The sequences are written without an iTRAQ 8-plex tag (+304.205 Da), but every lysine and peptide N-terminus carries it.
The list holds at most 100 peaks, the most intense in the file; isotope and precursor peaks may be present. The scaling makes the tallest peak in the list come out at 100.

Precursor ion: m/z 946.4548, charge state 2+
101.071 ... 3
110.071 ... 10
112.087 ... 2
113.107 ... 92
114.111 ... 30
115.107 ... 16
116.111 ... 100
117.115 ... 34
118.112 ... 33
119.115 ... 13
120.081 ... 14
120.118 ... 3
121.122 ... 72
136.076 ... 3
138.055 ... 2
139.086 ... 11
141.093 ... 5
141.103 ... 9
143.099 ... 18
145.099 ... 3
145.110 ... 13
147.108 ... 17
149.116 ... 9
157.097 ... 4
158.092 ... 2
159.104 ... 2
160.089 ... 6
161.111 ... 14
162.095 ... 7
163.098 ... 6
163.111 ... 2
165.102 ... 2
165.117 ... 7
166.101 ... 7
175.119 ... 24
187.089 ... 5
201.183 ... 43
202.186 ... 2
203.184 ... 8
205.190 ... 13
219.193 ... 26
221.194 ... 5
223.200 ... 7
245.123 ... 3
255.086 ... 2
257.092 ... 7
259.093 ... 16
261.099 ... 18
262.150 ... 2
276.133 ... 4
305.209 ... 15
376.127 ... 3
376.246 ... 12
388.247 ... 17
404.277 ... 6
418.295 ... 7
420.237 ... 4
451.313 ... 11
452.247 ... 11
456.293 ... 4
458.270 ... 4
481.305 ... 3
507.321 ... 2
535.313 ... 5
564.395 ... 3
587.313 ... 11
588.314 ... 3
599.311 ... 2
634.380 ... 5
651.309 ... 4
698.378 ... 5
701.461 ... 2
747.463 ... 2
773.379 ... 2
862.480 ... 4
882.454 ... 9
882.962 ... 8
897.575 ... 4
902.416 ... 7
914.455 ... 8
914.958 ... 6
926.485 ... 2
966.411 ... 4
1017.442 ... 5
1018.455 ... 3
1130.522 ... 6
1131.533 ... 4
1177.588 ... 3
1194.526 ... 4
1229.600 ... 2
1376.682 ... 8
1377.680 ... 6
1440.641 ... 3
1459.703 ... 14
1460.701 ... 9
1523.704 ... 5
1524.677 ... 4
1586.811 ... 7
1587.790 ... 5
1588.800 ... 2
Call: M[+15.9949]FVLDEADEM[+15.9949]LSR, very likely, 90%
Modified residues: oxidation on M1 and oxidation on M10 | Monoisotopic mass: 1890.9010 Da | Precursor error: -3.1 ppm | Explained intensity: 52% | Cleavages seen: 7 of 12 | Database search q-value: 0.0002 | Neutral mass: 1890.895 Da | Order not fixed by the main ion series: L4-D5, E6-D8, E9-L11
Fragment assignments: tag reporter (116.111), tag reporter (113.107), tag reporter (121.122), tag reporter (117.115), tag reporter (118.112), tag reporter (114.111), y1 (175.119), tag reporter (115.107), whole tag (305.209), tag reporter (119.115), b1 (452.247), y5-CH4SO (587.313), precursor-CH4SO++ (914.455), y8-CH4SO (902.416), precursor-CH4SO++ M+1 (914.958), y10-CH4SO (1130.522), b3 (698.378), b3-CH4SO (634.380), y9-CH4SO (1017.442), b2-CH4SO (535.313), y4-CH4SO (458.270), y8 (966.411), y5 (651.309), y10 (1194.526), y10-CH4SO M+1 (1131.533), y5-CH4SO M+1 (588.314), tag reporter (120.118), y12 (1440.641), y2-NH3 (245.123), b2 (599.311), y1-NH3 (158.092), y2 (262.150), immonium R-NH3 (112.087), y7-CH4SO (773.379), b5 (926.485), y11-CH4SO (1229.600), b4-CH4SO (747.463)

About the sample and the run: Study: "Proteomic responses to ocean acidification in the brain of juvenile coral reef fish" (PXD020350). Sample source (organism): Acanthochromis polyacanthus. Digestion: trypsin. The instrument was Q Exactive HF.